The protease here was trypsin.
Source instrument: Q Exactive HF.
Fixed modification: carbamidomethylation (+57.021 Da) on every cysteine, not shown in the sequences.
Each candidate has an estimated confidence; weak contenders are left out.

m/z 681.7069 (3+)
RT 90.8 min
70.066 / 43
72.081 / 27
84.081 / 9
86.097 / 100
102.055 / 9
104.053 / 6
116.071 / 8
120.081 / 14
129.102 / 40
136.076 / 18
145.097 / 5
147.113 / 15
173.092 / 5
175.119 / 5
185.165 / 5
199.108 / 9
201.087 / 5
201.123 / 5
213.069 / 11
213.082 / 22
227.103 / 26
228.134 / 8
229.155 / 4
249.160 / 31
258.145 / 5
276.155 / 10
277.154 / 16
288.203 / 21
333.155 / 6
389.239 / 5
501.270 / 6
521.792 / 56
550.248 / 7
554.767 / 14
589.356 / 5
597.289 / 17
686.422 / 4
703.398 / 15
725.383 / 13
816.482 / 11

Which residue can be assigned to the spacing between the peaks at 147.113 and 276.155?
Delta = 129.042; match: glutamate (E) (residue mass 129.043).

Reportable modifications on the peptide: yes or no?
No, nothing to report.

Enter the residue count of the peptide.
18 residues long.

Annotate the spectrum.
86.097 = Imm-L/I, 521.792 = y9 2+, 70.066 = Imm-P, 129.102 = y1-H2O, 249.160 = a2, 227.103 = int. PE, 136.076 = Imm-Y, 597.289 = int. PLAEAD, 277.154 = b2, 703.398 = y6, 147.113 = y1, 816.482 = y7, 276.155 = y2, 102.055 = Imm-E, 84.081 = Imm-K-NH3, 199.108 = int. PE-CO, 228.134 = int. IN, 501.270 = b9 2+, 201.087 = int. AE, 258.145 = y2-H2O, 173.092 = int. AE-CO, 589.356 = y5, 201.123 = int. SL, 389.239 = y3, 686.422 = b6

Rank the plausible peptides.
LYKPLAEADPEINSLIEK
Reliability: 99%
Alternatives: none

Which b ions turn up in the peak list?
b2, b6 and b9.

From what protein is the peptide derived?
Serine hydroxymethyltransferase (CNAG_04601, J9VY95), residues 37 to 54.